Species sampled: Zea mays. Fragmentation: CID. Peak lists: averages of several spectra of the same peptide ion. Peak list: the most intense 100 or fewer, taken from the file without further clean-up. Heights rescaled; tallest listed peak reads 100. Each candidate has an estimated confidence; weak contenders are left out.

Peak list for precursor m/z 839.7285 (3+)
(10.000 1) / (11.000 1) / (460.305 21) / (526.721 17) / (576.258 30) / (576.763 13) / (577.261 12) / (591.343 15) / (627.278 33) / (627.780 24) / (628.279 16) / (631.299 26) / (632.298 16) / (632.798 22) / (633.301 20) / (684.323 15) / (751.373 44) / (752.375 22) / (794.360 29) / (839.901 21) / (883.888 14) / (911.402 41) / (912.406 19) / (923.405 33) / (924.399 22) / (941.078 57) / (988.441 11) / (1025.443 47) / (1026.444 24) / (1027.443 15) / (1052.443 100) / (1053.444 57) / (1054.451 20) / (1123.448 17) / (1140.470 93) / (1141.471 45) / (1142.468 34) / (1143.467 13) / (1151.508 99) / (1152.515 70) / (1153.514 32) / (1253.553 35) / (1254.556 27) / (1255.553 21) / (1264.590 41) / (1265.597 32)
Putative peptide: YPEIQYEEVIIDNC[+57.0215]C[+57.0215]MTLVK (confidence 0.99)
Modified residues: carbamidomethylation on C14 and carbamidomethylation on C15
Theoretical neutral mass: 2516.1637 Da
Bonds covered: 12 of 19
Annotation:
| m/z | ion |
|---|---|
| 1052.44 | b8 |
| 1151.51 | b9 |
| 1140.47 | y9 |
| 1152.52 | b9 13C |
| 1053.44 | b8 13C |
| 1025.44 | y8 |
| 1141.47 | y9 13C |
| 751.37 | y6 |
| 1264.59 | b10 |
| 911.40 | y7 |
| 1253.55 | y10 |
| 1142.47 | y9 13C2 |
| 923.41 | b7 |
| 627.28 | y10++ |
| 1265.60 | b10 13C |
| 1153.51 | b9 13C2 |
| 794.36 | b6 |
| 1254.56 | y10 13C |
| 631.30 | b5 |
| 1026.44 | y8 13C |
| 627.78 | y10++ 13C |
| 924.40 | b7 13C |
| 752.38 | y6 13C |
| 460.31 | y4 |
| 1255.55 | y10 13C2 |
| 1054.45 | b8 13C2 |
| 912.41 | y7 13C |
| 1123.45 | y9-NH3 |
| 632.30 | b5 13C |
| 628.28 | y10++ 13C2 |
| 1027.44 | y8 13C2 |
| 591.34 | y5 |
| 1143.47 | y9 13C3 |